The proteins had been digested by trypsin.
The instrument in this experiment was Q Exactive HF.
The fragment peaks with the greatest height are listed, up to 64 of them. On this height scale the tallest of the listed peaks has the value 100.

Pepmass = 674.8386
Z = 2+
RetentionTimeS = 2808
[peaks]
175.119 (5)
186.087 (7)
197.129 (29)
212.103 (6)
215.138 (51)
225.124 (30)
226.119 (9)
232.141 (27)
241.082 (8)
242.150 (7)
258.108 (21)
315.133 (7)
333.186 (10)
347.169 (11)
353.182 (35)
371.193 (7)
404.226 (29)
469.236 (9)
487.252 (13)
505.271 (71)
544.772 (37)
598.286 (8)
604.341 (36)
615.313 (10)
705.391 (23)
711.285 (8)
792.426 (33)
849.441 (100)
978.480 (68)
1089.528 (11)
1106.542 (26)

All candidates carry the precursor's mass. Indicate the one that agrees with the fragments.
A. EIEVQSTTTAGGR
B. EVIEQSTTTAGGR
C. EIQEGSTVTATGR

C
Matches (b and y ions) = 3 for A, 2 for B and 12 for C.

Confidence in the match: secure
Fragment assignments: 175.119: y1 | 232.141: y2 | 333.186: y3 | 404.226: y4 | 505.271: y5 | 604.341: y6 | 705.391: y7 | 792.426: y8 | 849.441: y9 | 978.480: y10 | 1106.542: y11 | 371.193: b3 | 1089.528: y11-NH3 | 544.772: y11-H2O^2+ | 225.124: b2-H2O | 353.182: b3-H2O | 215.138: a2 | 242.150: int. IQ | 258.108: int. QE